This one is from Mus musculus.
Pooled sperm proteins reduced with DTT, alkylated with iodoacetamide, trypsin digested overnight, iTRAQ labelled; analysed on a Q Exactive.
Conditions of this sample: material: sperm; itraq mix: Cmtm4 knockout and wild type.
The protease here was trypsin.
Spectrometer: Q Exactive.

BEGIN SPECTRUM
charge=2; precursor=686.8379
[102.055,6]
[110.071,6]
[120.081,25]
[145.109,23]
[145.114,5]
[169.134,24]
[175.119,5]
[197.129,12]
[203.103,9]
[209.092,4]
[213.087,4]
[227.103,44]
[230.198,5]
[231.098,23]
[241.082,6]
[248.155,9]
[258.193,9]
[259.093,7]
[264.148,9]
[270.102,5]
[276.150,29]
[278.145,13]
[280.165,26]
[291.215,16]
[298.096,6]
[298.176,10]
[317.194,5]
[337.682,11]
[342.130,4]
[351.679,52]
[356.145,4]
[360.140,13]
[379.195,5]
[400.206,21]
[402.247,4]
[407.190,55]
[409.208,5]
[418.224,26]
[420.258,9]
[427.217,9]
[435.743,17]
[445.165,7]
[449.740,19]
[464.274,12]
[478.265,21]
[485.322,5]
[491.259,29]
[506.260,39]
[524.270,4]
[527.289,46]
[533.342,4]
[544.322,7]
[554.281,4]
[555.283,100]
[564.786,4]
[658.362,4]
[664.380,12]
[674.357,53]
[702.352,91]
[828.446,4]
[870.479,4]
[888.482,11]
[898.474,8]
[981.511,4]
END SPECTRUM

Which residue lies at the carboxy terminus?
Proline, written P.

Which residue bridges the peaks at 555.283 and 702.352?
Observed 147.069, residue mass 147.068, matched to phenylalanine (F).

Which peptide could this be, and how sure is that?
[iTRAQ4plex]-LC[Carbamidomethyl]HFPVTEEP [0.99]

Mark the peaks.
imm E (102.055); imm H (110.071); imm F (120.081); whole tag (145.109); internal PV-CO (169.134); internal PV (197.129); internal TE-CO (203.103); internal TE-H2O (213.087); y(2)-H2O (227.103); a(1) (230.198); internal TE (231.098); internal EE-H2O (241.082); b(1) (258.193); internal EE (259.093); internal C[Carbamidomethyl]H-CO (270.102); internal PVT-H2O (280.165); internal C[Carbamidomethyl]H (298.096); internal PVT (298.176); internal TEE-H2O (342.130); y(3)-H2O (356.145); internal TEE (360.140); b(5) 2+ (400.206); b(2) (418.224); internal PVTE (427.217); internal C[Carbamidomethyl]HF (445.165); b(6) 2+ (449.740); b(7)-H2O 2+ (491.259); a(3) (527.289); b(3) (555.283); b(8) 2+ (564.786); a(4) (674.357); b(4) (702.352); a(6) (870.479); b(6) (898.474); b(7)-H2O (981.511)